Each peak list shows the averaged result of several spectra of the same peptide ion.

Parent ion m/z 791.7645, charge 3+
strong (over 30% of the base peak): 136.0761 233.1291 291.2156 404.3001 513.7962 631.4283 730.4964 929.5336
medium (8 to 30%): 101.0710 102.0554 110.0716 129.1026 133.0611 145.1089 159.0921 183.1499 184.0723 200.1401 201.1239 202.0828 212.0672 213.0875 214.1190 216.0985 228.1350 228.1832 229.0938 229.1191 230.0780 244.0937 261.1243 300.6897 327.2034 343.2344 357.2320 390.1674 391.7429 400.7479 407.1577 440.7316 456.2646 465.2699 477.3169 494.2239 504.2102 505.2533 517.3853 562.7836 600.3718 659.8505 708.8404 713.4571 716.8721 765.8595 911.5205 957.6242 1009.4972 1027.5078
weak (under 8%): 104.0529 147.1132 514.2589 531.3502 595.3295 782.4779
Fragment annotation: y1 291.2156; y2 404.3001; Imm-Y 136.0761; y4 631.4283; y5 730.4964; internal PY-CO 233.1291; b7-H3PO4++ 513.7962; b6-H3PO4 929.5336; internal PYEN 504.2102; b10-H3PO4++ 716.8721; b4-H3PO4++ 357.2320; b3-H3PO4++ 300.6897; internal NI-CO 200.1401; y3 517.3853; internal NI 228.1350; b4-H3PO4 713.4571; b6-H3PO4++ 465.2699; whole tag 145.1089; internal EPY 390.1674; internal PY 261.1243; b6 1027.5078; internal EN 244.0937; internal VN 214.1190; Imm-E 102.0554; b9-H3PO4++ 659.8505; b10++ 765.8595; b6-H2O++ 505.2533; b7++ 562.7836; b3-H3PO4 600.3718; b6-H2O 1009.4972; internal NIV 327.2034; b5-H2O++ 440.7316; b9++ 708.8404; internal EN-CO 216.0985; y7 957.6242; internal LS 201.1239; b5-H3PO4++ 400.7479; internal YEN 407.1577; b6++ 514.2589; b8-H3PO4++ 595.3295; b2 531.3502
Candidate: [+144.1021]-K[+144.1021]NS[+79.9663]LSEPYENIVNILK[+144.1021]
Confidence in the match: 99%
Modifications: an iTRAQ 4-plex tag on the N-terminus, an iTRAQ 4-plex tag on K1, phosphorylation on S3 and an iTRAQ 4-plex tag on K16; Formula: C95[13C]9H174N24[15N]3O33P; Explained intensity: 79%; Residues the ladder does not order: K1-N2, S3-E6, Y8-E9

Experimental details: Species of origin: Plasmodium falciparum. Fragmentation method: HCD.